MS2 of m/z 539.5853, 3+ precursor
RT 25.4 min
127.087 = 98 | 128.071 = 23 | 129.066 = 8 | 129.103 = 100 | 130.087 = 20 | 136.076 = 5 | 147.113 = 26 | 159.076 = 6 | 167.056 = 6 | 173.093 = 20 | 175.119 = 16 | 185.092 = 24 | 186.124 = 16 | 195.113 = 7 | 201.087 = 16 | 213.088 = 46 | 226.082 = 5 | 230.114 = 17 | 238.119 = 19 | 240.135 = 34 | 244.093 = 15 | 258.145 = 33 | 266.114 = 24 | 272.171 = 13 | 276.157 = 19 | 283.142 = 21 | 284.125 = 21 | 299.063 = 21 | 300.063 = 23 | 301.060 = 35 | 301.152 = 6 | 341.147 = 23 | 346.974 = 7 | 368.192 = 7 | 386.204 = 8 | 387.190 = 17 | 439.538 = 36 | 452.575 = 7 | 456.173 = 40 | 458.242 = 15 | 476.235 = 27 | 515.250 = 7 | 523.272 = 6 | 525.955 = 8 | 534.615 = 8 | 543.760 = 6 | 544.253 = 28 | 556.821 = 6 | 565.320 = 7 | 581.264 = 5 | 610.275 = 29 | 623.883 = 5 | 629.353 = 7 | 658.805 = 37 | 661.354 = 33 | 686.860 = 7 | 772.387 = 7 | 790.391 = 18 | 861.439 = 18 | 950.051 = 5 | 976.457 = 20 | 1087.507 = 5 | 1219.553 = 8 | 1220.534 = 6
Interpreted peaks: 129.103 y1-H2O, 456.173 int(PDQD), 658.805 y12²⁺, 439.538 y12³⁺, 661.354 y6, 258.145 y2-H2O, 610.275 y11²⁺, 544.253 y10-NH3²⁺, 476.235 y4, 147.113 y1, 341.147 int(PDQ), 284.125 b2-NH3, 283.142 b2-H2O, 130.087 y1-NH3, 976.457 y9, 276.157 y2, 861.439 y8, 790.391 y7, 387.190 y3-H2O, 1219.553 y11, 386.204 int(AEGK), 772.387 y7-H2O, 543.760 y10-H2O²⁺, 301.152 b2, 1087.507 y10-NH3
Best match: (+43.01)-EKPDQDAEGKAEEK [very high]
Chemical formula: C65H105N19O29; Theoretical neutral mass: 1615.7326 Da; Precursor mass error: +0.9 ppm; Explained intensity: 50%; Organism: Homo sapiens; Observed mass: 1615.734 Da

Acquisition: Organism(s): Homo sapiens. Experimental condition: method: shotgun proteomics, Q Exactive. Proteins were cut into peptides with trypsin. Fragmented by HCD.